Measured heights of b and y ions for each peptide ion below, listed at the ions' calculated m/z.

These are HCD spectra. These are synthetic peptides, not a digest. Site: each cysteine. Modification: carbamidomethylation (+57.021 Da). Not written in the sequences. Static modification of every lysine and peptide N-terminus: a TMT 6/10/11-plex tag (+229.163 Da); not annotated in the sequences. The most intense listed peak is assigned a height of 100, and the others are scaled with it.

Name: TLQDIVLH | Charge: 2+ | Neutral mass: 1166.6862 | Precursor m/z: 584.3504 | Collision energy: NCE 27
156.077(100) = y1+
269.161(46) = y2+
331.218(1) = b1+
368.229(7) = y3+
444.302(2) = b2+
481.313(8) = y4+
572.361(2) = b3+
687.387(24) = b4+
800.472(27) = b5+
899.540(53) = b6+
1012.624(57) = b7+

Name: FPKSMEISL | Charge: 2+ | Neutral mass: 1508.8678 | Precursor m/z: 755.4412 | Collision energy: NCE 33
132.102(1) = y1+
219.134(6) = y2+
377.239(41) = b1+
459.794(5) = b4++
525.315(10) = b5++
567.326(2) = y8++
589.836(100) = b6++
646.378(63) = b7++
689.894(40) = b8++
1133.644(27) = y8+
1178.664(3) = b6+
1291.748(1) = b7+

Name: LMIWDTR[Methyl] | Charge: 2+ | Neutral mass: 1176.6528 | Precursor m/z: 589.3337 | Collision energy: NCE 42
189.135(19) = y1+
290.182(100) = y2+
343.254(23) = b1+
405.209(1) = y3+
474.295(25) = b2+
587.379(10) = b3+
773.458(1) = b4+
835.413(2) = y6+
888.485(7) = b5+

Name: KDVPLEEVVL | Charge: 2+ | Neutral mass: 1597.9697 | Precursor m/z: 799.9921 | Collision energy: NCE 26
231.170(5) = y2+
506.334(4) = b5++
570.855(11) = b6++
635.376(68) = b7++
684.911(100) = b8++
702.455(7) = b2+
734.445(55) = b9++
798.461(1) = y7+
801.523(6) = b3+
1140.703(1) = b6+
1269.745(2) = b7+
1368.814(2) = b8+

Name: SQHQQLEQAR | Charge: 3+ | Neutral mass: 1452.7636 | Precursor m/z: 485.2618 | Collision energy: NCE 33
175.119(17) = y1+
246.156(8) = y2+
291.664(45) = b3++
355.693(100) = b4++
374.215(22) = y3+
419.722(54) = b5++
436.733(7) = y7++
445.261(82) = b2+
476.264(11) = b6++
503.257(45) = y4+
505.262(16) = y8++
540.785(10) = b7++
582.320(77) = b3+
616.341(73) = y5+
744.400(75) = y6+
872.458(35) = y7+

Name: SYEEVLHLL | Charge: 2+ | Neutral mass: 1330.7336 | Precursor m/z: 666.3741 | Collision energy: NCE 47
245.186(2) = y2+
317.202(14) = b1+
382.245(2) = y3+
480.266(12) = b2+
609.308(36) = b3+
738.351(100) = b4+
837.419(30) = b5+
950.503(5) = b6+

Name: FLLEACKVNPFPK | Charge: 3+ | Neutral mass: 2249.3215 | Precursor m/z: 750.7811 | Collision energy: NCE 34
359.228(2) = y4++
376.276(19) = y1+
377.239(20) = b1+
473.328(83) = y2+
490.323(19) = b2+
603.407(12) = b3+
620.397(9) = y3+
644.413(6) = y7++
660.891(37) = b7++
710.425(50) = b8++
717.450(59) = y4+
724.428(8) = y8++
732.449(22) = b4+
759.947(19) = y9++
767.447(100) = b9++
803.486(7) = b5+
815.973(9) = b10++
824.468(12) = y10++
831.493(21) = y5+
881.010(16) = y11++
889.507(23) = b11++
930.561(6) = y6+
937.552(12) = y12++
963.517(2) = b6+

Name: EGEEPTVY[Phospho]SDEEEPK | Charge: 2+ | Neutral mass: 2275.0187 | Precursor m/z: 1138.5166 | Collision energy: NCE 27
359.213(16) = b1+
376.276(3) = y1+
416.234(3) = b2+
473.328(100) = y2+
545.277(26) = b3+
602.371(19) = y3+
674.319(73) = b4+
731.414(10) = y4+
771.372(2) = b5+
801.861(3) = y11++
860.456(27) = y5+
872.420(6) = b6+
971.488(14) = b7+
975.483(3) = y6+
1062.515(9) = y7+
1214.518(7) = b8+
1305.545(11) = y8+
1416.577(21) = b10+
1545.620(5) = b11+
1602.714(31) = y11+
1674.662(8) = b12+
1731.756(4) = y12+
1803.705(24) = b13+
1917.820(4) = y14+

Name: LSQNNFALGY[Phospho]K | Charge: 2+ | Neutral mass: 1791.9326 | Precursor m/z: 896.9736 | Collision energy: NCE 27
343.254(92) = b1+
376.276(58) = y1+
430.286(37) = b2+
558.345(31) = b3+
619.305(18) = y2+
672.388(31) = b4+
676.327(100) = y3+
725.850(9) = y10++
786.431(36) = b5+
789.411(58) = y4+
860.448(58) = y5+
933.499(41) = b6+
1004.536(46) = b7+
1007.516(26) = y6+
1117.620(48) = b8+
1121.559(18) = y7+
1174.642(10) = b9+
1235.602(21) = y8+
1417.672(13) = b10+
1450.693(33) = y10+

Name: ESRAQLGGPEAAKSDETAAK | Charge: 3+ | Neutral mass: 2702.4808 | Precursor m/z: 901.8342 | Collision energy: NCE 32
376.276(26) = y1+
446.245(5) = b2+
447.313(12) = y2+
518.350(10) = y3+
602.346(5) = b3+
619.398(17) = y4+
627.836(12) = b10++
654.382(14) = y8++
663.354(7) = b11++
689.901(7) = y9++
698.873(9) = b12++
725.419(28) = y10++
748.440(60) = y5+
838.467(7) = y12++
863.467(12) = y6+
877.502(34) = b13++
895.488(12) = y14++
921.018(12) = b14++
950.499(16) = y7+
978.531(100) = b15++
1043.052(16) = b16++
1051.578(7) = y17++
1129.095(7) = b18++
1129.629(7) = y18++
1164.613(7) = b19++

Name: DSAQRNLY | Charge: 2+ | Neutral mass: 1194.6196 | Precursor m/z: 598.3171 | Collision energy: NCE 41
182.081(12) = y1+
295.165(6) = y2+
345.197(34) = b1+
394.217(39) = b5++
432.229(33) = b2+
451.238(28) = b6++
503.266(83) = b3+
507.780(7) = b7++
565.309(6) = y4+
631.325(55) = b4+
693.368(4) = y5+
764.405(11) = y6+
787.426(3) = b5+
851.437(100) = y7+